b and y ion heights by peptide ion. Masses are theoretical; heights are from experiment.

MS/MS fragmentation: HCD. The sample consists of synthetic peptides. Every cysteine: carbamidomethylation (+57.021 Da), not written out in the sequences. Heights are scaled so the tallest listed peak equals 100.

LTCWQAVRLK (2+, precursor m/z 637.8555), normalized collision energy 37
147.113 18 y1
215.139 15 b2
260.197 9 y2
375.170 11 b3
416.298 31 y3
450.774 4 y7(2+)
515.366 28 y4
530.790 18 y8(2+)
581.313 10 y9(2+)
586.404 84 y5
714.462 100 y6
900.541 99 y7
1015.514 6 b8
1060.572 66 y8
1161.620 16 y9

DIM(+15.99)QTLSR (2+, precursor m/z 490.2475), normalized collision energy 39
175.119 98 y1
229.118 58 b2
262.151 42 y2
375.235 43 y3
376.154 6 b3
476.283 82 y4
604.341 100 y5
751.377 38 y6

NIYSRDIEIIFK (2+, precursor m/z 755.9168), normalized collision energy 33
147.113 42 y1
228.134 13 b2
294.181 100 y2
391.198 2 b3
407.265 22 y3
431.725 2 b7(2+)
496.246 19 b8(2+)
520.349 11 y4
552.788 9 b9(2+)
609.330 2 b10(2+)
634.331 3 b5
642.353 4 y10(2+)
649.392 3 y5
698.895 2 y11(2+)
749.358 11 b6
762.476 3 y6
862.442 5 b7
991.484 85 b8
1104.568 77 b9
1120.636 3 y9
1217.652 62 b10
1283.699 8 y10
1364.721 18 b11

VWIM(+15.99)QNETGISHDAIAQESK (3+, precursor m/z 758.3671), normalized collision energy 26
147.113 2 y1
234.145 11 y2
286.155 89 b2
363.187 3 y3
399.239 15 b3
491.246 3 y4
499.749 3 y9(2+)
543.265 8 y10(2+)
546.274 9 b4
562.283 11 y5
599.807 3 y11(2+)
628.318 6 y12(2+)
674.333 2 b5
675.367 3 y6
678.841 8 y13(2+)
743.363 6 y14(2+)
746.404 6 y7
800.384 21 y15(2+)
856.409 15 b15(2+)
861.431 6 y8
864.413 30 y16(2+)
937.931 83 y17(2+)
994.473 100 y18(2+)
998.490 5 y9
1085.522 8 y10
1087.513 5 y19(2+)
1255.628 3 y12
1356.675 2 y13

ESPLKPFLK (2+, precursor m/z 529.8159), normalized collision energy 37
147.113 40 y1
217.082 9 b2
260.197 24 y2
407.265 8 y3
421.779 75 y7(2+)
465.295 13 y8(2+)
504.318 100 y4
632.413 38 y5
745.497 22 y6
842.550 22 y7

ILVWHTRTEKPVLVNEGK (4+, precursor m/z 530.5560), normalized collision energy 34
147.113 33 y1
204.134 43 y2
227.175 60 b2
326.244 3 b3
333.177 9 y3
428.250 47 y8(2+)
447.220 36 y4
492.298 3 y9(2+)
536.634 35 y14(3+)
546.288 40 y5
568.814 5 b9(2+)
598.660 71 y15(3+)
631.683 100 y16(3+)
659.372 62 y6
669.378 61 y17(3+)
735.917 35 y13(2+)
758.441 19 y7
804.447 84 y14(2+)
855.493 53 y8
897.487 40 y15(2+)
983.588 4 y9

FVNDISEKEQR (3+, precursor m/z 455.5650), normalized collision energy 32
175.119 31 y1
247.144 9 b2
280.661 3 y4(2+)
303.178 28 y2
345.182 3 y5(2+)
388.698 17 y6(2+)
432.220 18 y3
445.241 23 y7(2+)
502.754 14 y8(2+)
559.775 44 y9(2+)
609.310 22 y10(2+)
689.358 20 y5
776.390 100 y6
889.474 19 y7
1004.501 12 y8

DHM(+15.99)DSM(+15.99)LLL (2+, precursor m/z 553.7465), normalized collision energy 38
132.102 25 y1
245.186 20 y2
253.093 19 b2
301.597 12 b5(2+)
375.115 6 b6(2+)
400.129 13 b3
515.155 13 b4
602.188 48 b5
749.223 100 b6
862.307 34 b7

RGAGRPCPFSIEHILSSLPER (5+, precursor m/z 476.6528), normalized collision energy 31
175.119 24 y1
201.111 29 y3(2+)
304.162 14 y2
378.190 6 b7(2+)
401.214 100 y3
489.242 100 b13(3+)
500.251 1 b9(2+)
526.937 34 b14(3+)
543.767 5 b10(2+)
564.631 18 b15(3+)
593.642 6 b16(3+)
600.309 6 b11(2+)
601.330 9 y5
622.653 4 b17(3+)
664.830 83 b12(2+)
733.359 54 b13(2+)
789.902 6 b14(2+)
846.444 1 b15(2+)

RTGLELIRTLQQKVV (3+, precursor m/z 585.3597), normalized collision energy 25
217.155 50 y2
577.356 25 b10(2+)
641.385 75 b11(2+)
705.415 100 b12(2+)
769.462 100 b13(2+)

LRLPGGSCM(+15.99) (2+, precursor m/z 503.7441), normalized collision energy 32
166.053 100 y1
270.192 40 b2
297.690 3 b6(2+)
326.084 42 y2
341.206 5 b7(2+)
383.277 34 b3
413.116 6 y3
421.221 2 b8(2+)
470.137 2 y4
480.329 3 b4
527.159 5 y5
537.351 19 b5
594.372 33 b6
624.212 34 y6
681.404 55 b7
737.296 8 y7
841.435 39 b8
893.397 4 y8